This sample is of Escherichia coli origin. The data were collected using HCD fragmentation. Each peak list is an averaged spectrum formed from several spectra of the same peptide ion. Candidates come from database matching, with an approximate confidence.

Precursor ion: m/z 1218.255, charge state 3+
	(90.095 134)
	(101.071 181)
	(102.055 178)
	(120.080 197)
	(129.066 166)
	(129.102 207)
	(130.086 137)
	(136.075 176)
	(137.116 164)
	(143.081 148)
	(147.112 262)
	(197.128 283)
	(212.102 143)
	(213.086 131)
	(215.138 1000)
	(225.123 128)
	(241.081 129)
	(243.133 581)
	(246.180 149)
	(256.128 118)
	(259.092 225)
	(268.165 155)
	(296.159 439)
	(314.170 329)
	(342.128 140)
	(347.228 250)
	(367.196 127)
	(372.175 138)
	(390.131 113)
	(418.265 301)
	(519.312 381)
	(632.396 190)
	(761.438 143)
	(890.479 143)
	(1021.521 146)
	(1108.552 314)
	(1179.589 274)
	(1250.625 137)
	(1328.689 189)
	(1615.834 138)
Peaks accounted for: y1 +K 147.11, y2 +V 246.18, y3 +T 347.23, y4 +A 418.27, y5 +T 519.31, y6 +L 632.40, y7 +Q[Deamidated] 761.44, y8 +E 890.48, y9 +M 1021.52, y10 +S 1108.55, y11 +A 1179.59, y12 +A 1250.63, b2 +EI 243.13, b3 +A 314.17, y1-H2O 129.10, y1-NH3 130.09, b2-H2O 225.12, b3-H2O 296.16, b4-H2O 367.20, a1 102.06, a2 215.14, internal AG 129.07, internal AA 143.08, internal EE-H2O 241.08, internal EE 259.09, internal LEE 372.18, internal MEQ[Deamidated] 390.13, immonium Q 101.07
Possible identities: {"EIAAGNTDLSSRTEQQASALEETAASMEQ[Deamidated]LTATVK": "90%"}
Share of listed intensity explained: 78%
Protein: Methyl-accepting chemotaxis protein II (tar, P07017)
Residues: 281-315
Species: Escherichia coli